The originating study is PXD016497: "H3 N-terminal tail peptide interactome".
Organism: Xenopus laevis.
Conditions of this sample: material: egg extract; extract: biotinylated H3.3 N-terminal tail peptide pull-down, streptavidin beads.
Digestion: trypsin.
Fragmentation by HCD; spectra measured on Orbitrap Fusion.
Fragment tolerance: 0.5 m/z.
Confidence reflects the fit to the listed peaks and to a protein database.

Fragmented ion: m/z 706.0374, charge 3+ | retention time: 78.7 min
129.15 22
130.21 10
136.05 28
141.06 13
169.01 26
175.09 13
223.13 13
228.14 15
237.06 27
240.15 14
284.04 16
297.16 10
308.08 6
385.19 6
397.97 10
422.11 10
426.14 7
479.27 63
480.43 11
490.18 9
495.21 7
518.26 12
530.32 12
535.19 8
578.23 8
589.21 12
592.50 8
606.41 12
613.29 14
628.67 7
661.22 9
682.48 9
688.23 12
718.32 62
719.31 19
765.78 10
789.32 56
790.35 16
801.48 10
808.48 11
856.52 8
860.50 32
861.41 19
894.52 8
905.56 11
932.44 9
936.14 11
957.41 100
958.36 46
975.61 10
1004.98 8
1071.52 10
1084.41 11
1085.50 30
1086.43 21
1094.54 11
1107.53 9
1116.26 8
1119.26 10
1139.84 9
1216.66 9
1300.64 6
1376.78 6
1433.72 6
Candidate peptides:
#1 SGYNLAVLNVGAPAAGMNAAVR (confident)
Modified residues: none
Error: +0.4 ppm
Share of listed intensity explained: 59%
Bond coverage: 12 of 21
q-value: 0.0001
Observed mass: 2115.090 Da
Stretches of unproven order: S1-Y3, A6-N9, G11-A12, N18-V21
Fragment ions: imm Y at 136.05, y1 at 175.09, b3 at 308.08, b4 at 422.11, y10^2 at 479.27, b5-NH3 at 518.26, y5 at 530.32, b5 at 535.19, a6 at 578.23, b6-NH3 at 589.21, b13^2 at 628.67, y6 at 661.22, b7-NH3 at 688.23, y7 at 718.32, y7+i at 719.31, y8 at 789.32, y8+i at 790.35, y9 at 860.50, y9+i at 861.41, b9 at 932.44, y10 at 957.41, y10+i at 958.36, b11-NH3 at 1071.52, y12 at 1085.50, y12+i at 1086.43